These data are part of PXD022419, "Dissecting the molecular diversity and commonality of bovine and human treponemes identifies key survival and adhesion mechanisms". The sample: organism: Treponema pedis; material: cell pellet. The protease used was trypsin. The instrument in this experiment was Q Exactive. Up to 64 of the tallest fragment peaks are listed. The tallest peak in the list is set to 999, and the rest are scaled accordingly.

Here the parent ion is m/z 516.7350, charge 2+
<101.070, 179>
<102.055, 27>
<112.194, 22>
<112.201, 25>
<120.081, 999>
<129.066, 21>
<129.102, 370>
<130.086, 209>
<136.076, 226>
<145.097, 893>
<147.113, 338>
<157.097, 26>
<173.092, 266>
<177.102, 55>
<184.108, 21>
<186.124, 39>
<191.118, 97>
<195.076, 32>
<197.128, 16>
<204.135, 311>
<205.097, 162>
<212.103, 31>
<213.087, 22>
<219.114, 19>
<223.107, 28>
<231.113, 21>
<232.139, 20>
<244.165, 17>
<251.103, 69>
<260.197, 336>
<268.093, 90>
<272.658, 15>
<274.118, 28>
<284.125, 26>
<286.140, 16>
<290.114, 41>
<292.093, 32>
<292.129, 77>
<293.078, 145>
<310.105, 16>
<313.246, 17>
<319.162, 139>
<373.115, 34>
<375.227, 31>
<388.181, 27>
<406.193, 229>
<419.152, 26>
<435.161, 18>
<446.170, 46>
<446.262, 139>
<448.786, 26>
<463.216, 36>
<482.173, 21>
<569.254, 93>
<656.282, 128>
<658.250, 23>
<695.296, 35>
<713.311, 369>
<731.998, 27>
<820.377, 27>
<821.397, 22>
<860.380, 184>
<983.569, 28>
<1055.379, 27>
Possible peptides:
- TAFGSYSDGK, probability 0.99
Chemical formula: C45H65N11O17 | Monoisotopic mass: 1031.4560 Da | Intensity explained: 76% | Measured neutral mass: 1031.455 Da
Fragment annotation:
mz,ion
147.113,y1 +K
204.135,y2 +G
319.162,y3 +D
406.193,y4 +S
569.254,y5 +Y
656.282,y6 +S
713.311,y7 +G
860.380,y8 +F
173.092,b2 +TA
129.102,y1-H2O
130.086,y1-NH3
186.124,y2-H2O
388.181,y4-H2O
695.296,y7-H2O
145.097,a2
177.102,FG-CO internal
191.118,AF-CO internal
205.097,FG internal
219.114,AF internal
223.107,SY-CO internal
251.103,SY internal
274.118,FGS-H2O internal
292.129,FGS internal
120.081,imm(F)
136.076,imm(Y)